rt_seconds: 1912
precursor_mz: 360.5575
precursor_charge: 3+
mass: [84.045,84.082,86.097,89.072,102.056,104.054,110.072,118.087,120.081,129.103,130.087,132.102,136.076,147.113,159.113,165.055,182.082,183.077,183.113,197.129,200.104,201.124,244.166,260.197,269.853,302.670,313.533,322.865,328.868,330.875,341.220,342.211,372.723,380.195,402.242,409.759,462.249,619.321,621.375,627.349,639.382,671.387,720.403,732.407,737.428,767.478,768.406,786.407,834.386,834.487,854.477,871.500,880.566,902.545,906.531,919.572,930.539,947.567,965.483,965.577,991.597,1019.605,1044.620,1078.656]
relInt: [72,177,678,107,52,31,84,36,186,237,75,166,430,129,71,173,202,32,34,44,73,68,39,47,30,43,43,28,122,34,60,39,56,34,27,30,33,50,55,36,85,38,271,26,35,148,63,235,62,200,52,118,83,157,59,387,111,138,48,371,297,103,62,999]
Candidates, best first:
1. AQIKEHLLK	99%
Modifications: none; Chemical formula: C49H86N14O13; Calculated mass: 1078.6499 Da; Mass error: +0.7 ppm; Cleavages seen: 5 of 8; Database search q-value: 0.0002; From protein: Translation initiation factor eIF2B subunit epsilon (EIF2B5, Q13144); Measured neutral mass: 1078.651 Da; Order not fixed by the main ion series: A1-Q2, E5-L7
Peak annotations: 84.045 -> E-H2O immonium, 84.082 -> K-NH3 immonium, 86.097 -> L/I immonium, 102.056 -> E immonium, 110.072 -> H immonium, 129.103 -> y1-H2O, 130.087 -> y1-NH3, 147.113 -> y1, 183.077 -> b2-NH3, 200.104 -> b2, 260.197 -> y2, 380.195 -> int(EHL), 621.375 -> y5-H2O, 639.382 -> y5, 767.478 -> y6, 880.566 -> y7, 991.597 -> y8-NH3

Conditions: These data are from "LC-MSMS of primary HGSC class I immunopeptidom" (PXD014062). The sample was obtained from Homo sapiens. Sample details: material: ovarian tumor tissue; clinical group: high-grade serous ovarian carcinoma; extract: MHC class I immunoprecipitated peptides (W6/32). No enzymatic digestion preceded the measurement of these peptides. Measured on Q Exactive HF.